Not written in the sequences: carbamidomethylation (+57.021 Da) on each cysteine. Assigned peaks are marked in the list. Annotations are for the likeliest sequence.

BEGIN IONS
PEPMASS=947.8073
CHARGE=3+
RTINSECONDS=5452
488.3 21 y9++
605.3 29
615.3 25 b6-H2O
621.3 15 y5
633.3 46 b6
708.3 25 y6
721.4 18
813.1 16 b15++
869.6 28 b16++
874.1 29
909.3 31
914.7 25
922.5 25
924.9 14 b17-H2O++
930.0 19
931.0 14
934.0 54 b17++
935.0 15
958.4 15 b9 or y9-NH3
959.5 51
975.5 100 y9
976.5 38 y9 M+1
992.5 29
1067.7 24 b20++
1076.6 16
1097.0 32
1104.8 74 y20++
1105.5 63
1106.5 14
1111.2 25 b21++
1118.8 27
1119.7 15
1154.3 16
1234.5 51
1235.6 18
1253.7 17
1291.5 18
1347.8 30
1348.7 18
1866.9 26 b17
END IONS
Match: VATFTLPDLPYDYGALEPAVSGEIM(+15.99)R (60%); something unlisted (40%)
Observed mass: 2840.400 Da

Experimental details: Digestion was done with trypsin. Peptides were fragmented with CID. Fragments were measured at unit resolution, so match them within 0.5 m/z.